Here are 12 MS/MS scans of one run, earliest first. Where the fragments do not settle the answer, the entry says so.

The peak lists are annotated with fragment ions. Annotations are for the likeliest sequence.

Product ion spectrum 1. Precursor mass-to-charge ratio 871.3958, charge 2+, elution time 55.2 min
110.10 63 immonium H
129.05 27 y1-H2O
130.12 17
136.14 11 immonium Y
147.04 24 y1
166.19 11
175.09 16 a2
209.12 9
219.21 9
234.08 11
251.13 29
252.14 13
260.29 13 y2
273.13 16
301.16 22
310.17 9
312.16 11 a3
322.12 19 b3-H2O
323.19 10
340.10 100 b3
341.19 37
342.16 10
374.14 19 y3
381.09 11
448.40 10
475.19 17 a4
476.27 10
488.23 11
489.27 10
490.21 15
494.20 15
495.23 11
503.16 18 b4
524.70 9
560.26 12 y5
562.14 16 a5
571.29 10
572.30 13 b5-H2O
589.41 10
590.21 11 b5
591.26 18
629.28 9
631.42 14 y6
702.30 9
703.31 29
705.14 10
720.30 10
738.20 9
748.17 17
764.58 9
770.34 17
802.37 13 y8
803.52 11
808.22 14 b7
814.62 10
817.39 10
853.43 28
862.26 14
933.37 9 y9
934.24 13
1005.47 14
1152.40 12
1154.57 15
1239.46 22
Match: MAHYSFAMGNAADNIK as its M+1 isotope - 0.60; or MAHYSFAMGN[Deamidated]AADNIK - 0.40
Either deamidation, or the instrument picked a heavier isotope.

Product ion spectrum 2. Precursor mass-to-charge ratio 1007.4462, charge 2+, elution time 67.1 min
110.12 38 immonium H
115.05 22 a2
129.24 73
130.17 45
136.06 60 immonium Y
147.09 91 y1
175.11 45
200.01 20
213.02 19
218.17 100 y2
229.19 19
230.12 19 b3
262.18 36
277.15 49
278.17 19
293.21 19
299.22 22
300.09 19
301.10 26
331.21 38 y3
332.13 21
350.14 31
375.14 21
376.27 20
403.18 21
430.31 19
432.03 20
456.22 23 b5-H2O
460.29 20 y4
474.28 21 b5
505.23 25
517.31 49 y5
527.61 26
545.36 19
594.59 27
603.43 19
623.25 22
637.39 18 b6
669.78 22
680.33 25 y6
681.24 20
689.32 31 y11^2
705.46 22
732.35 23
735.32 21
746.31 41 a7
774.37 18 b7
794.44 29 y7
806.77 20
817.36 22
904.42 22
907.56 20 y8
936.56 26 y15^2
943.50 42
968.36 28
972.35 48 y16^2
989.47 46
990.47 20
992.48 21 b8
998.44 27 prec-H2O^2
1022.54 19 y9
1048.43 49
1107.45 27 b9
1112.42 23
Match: AASDEYHW[Dioxidation]DLNYGEIAK - 0.90
Elemental formula: C89H124N22O32 | Theoretical neutral mass: 2012.8752 Da | Backbone bonds with an ion: 15 of 16

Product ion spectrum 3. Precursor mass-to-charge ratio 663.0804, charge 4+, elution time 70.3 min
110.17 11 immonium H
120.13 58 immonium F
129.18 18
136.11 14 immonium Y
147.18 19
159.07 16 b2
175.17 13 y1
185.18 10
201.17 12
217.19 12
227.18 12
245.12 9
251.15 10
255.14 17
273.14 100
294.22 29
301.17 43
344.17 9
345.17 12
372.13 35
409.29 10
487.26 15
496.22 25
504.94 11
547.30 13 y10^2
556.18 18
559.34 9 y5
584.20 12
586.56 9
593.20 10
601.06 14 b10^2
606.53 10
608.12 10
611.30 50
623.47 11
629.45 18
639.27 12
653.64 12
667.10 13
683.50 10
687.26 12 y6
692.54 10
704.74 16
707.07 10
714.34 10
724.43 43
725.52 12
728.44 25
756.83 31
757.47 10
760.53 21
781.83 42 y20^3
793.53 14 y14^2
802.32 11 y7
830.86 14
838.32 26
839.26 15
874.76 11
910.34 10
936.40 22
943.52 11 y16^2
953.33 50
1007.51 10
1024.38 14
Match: TGFC[Carbamidomethyl]ALLHYHLIEGM[Oxidation]SDKEALAR as its M+1 isotope - 0.99
Elemental formula: C116H182N32O35S2 | Theoretical neutral mass: 2647.2887 Da | Backbone bonds with an ion: 10 of 22

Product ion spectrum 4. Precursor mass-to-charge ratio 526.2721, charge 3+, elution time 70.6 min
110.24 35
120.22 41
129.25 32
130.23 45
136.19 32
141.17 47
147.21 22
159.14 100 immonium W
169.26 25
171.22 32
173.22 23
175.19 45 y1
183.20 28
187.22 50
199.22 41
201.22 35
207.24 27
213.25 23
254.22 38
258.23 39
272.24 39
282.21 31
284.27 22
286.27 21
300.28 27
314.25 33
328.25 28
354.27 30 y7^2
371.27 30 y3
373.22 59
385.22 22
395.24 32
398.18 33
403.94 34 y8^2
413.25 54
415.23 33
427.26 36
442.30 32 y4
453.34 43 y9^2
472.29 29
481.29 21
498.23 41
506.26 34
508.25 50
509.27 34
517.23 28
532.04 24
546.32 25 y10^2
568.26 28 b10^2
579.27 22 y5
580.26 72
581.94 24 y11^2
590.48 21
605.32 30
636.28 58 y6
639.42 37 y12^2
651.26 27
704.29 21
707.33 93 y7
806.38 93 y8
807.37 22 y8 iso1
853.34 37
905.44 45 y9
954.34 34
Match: [Acetyl]-AWDAWVVAGHAPVR - 0.75; or something else - 0.25

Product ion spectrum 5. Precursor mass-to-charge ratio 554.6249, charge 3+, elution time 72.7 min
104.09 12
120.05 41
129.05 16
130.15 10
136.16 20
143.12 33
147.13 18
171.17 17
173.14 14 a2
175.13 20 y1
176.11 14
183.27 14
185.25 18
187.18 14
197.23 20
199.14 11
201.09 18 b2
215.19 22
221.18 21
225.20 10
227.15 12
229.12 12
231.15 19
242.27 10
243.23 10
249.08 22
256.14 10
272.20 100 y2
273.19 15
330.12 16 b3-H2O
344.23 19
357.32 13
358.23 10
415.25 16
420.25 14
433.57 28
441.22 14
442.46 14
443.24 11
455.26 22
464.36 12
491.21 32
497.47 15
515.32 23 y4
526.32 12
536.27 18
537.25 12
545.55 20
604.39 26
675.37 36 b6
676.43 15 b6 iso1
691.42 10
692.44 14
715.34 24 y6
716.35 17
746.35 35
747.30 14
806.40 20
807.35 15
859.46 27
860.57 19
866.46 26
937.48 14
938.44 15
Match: EAM[Oxidation]IITSALSIQDPR as its M+1 isotope - 0.75; or something else - 0.25

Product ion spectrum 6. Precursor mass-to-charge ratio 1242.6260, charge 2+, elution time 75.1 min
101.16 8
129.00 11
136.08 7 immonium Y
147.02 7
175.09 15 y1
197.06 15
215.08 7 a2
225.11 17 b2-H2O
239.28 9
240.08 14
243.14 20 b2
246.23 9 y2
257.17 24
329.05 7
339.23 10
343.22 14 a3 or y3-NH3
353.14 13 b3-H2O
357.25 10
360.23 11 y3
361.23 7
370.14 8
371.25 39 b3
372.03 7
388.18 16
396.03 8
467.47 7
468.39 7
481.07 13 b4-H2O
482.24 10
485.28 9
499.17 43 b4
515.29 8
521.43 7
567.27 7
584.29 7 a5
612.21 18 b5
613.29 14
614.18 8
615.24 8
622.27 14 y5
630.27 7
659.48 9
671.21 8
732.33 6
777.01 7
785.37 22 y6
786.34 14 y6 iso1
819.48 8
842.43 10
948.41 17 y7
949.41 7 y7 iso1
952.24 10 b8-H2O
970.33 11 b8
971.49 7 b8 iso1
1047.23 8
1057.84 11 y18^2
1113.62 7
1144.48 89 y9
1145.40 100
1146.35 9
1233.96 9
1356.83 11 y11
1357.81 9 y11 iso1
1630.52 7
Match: [Acetyl]-AEQQLDKDSAIVPVYYYVNAR - 0.85; or something else - 0.15
Elemental formula: C112H170N28O36 | Theoretical neutral mass: 2483.2333 Da | Backbone bonds with an ion: 13 of 20

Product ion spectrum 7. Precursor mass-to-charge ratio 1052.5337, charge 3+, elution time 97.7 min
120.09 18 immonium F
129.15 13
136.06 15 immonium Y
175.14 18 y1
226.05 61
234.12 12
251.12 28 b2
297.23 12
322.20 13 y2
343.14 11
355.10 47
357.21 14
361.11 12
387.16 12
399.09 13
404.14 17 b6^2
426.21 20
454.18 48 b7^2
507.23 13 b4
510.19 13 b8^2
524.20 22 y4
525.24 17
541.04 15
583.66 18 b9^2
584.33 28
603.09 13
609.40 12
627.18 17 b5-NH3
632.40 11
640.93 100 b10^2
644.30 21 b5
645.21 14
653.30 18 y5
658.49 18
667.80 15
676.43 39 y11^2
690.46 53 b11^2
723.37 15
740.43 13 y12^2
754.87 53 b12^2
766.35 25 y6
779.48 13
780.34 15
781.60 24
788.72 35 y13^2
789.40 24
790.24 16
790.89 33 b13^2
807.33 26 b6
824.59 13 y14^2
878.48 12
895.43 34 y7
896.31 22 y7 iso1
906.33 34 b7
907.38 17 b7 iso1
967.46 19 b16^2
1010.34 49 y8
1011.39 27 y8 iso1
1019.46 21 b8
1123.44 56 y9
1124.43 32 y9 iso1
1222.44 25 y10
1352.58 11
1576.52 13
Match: LHK[Carbamidomethyl]AHYVLM[Oxidation]NVEAPQEVIDELETTFR - 0.45; or LHKAH[Carbamidomethyl]YVLM[Oxidation]NVEAPQEVIDELETTFR - 0.30; or something else - 0.25
Positional isomers that this scan does not fully resolve.

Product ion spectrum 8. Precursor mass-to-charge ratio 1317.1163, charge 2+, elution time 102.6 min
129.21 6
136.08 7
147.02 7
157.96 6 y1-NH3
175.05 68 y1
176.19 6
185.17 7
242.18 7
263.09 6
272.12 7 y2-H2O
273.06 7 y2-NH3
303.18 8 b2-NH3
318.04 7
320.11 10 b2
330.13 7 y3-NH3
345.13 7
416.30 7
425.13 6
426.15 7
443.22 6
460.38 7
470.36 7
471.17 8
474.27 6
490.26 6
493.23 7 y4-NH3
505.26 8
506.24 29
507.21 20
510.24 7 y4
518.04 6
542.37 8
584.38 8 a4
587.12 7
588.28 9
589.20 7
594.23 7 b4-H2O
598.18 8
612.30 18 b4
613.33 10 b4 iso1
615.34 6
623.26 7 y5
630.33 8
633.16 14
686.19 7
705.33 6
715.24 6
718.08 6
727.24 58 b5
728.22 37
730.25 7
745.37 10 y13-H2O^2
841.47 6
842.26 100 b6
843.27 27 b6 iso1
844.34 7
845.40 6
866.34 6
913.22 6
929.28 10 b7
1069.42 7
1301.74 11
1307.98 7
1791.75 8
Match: YRYEDDSPVSFISSLSYLYGDR as its M+1 isotope - 0.90
Elemental formula: C119H170N28O40 | Theoretical neutral mass: 2631.2129 Da | Backbone bonds with an ion: 8 of 21

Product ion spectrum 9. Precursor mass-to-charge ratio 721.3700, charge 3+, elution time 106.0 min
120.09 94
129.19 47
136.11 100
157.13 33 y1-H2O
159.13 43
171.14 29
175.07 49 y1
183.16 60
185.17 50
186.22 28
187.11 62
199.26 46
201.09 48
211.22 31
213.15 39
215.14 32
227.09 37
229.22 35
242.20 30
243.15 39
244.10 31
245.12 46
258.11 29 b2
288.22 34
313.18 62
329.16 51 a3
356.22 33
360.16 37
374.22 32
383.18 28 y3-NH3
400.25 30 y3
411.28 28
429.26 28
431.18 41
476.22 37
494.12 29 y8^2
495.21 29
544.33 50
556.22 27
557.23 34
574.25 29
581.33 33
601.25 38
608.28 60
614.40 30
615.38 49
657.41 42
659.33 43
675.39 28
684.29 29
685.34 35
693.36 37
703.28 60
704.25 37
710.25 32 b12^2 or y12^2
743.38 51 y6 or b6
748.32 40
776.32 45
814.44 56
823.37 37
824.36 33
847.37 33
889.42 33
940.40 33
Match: EKVTERPVVHQDVDEQPR as its M+1 isotope - 0.40; or something else - 0.60

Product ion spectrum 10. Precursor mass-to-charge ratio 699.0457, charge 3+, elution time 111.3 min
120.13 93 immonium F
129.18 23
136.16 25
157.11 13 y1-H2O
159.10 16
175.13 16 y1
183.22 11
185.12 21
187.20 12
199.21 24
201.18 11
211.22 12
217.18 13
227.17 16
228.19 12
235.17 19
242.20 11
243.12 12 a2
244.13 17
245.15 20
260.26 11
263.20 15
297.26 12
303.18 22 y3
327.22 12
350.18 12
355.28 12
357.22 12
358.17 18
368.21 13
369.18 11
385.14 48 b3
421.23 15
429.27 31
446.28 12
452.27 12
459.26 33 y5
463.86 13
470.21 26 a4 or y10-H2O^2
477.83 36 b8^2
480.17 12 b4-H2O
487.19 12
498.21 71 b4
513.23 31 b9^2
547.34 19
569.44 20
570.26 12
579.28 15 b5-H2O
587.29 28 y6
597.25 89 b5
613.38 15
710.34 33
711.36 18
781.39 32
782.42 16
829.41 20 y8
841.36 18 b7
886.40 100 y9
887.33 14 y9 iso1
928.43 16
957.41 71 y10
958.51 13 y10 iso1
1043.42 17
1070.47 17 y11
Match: [Delta:H(2)C(2)]-EDNLVPFIAIAGEIQGVGAR - 0.80; or something else - 0.20

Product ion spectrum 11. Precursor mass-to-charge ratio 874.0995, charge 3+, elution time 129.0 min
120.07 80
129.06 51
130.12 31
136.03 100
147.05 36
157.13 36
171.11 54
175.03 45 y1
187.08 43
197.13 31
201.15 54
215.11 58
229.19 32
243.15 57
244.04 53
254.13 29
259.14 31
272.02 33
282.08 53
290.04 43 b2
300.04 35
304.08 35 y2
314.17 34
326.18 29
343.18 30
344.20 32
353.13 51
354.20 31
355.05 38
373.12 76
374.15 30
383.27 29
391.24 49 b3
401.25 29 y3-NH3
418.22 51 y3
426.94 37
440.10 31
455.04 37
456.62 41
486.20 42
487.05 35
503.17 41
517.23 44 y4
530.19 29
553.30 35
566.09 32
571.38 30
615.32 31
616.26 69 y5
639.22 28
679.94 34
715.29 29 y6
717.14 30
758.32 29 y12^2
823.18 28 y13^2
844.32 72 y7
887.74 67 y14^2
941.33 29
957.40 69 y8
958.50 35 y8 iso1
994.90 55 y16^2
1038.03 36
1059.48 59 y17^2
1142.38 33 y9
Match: EC[Carbamidomethyl]TLETLEEMLEK[Carbamidomethyl]LEVVVNER - 0.90
Elemental formula: C110H186N28O41S2 | Theoretical neutral mass: 2619.2772 Da | Backbone bonds with an ion: 16 of 20

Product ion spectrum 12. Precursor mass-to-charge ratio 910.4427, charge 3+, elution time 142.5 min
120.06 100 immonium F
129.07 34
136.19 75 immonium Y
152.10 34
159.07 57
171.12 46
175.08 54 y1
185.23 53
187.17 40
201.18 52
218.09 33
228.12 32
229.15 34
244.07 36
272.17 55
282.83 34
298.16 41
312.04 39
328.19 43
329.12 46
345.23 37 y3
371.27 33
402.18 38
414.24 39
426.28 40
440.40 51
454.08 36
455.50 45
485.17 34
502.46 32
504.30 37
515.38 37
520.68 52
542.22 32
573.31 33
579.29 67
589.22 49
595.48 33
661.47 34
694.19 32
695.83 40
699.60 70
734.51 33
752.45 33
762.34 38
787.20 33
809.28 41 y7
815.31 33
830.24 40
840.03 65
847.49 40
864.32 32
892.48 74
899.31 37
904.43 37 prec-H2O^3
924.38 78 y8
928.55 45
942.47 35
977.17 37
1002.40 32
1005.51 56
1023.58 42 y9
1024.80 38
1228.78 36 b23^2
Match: TFDNGVIC[Carbamidomethyl]ASEQSVVVVDSVYDAVR - 0.20; or AQAAHQMATC[Carbamidomethyl]AMNNILAQM[Oxidation]NGKPLK as its M+1 isotope - 0.15; or AQ[Deamidated]AAHQMATC[Carbamidomethyl]AMNNILAQM[Oxidation]NGKPLK - 0.10; or AQAAHQMATC[Carbamidomethyl]AM[Oxidation]NNILAQMNGKPLK as its M+1 isotope - 0.05; or something else - 0.50

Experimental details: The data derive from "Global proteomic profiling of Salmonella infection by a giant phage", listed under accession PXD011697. Material from Salmonella phage SPN3US was analysed. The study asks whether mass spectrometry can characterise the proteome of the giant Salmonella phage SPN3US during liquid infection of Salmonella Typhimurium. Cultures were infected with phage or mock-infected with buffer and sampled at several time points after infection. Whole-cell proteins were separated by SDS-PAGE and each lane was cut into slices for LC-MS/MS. Experimental condition: material: cells; medium: M9CA medium with glucose. Digest: trypsin. Acquisition was done on Orbitrap Fusion Lumos. Fragment tolerance: 0.5 m/z.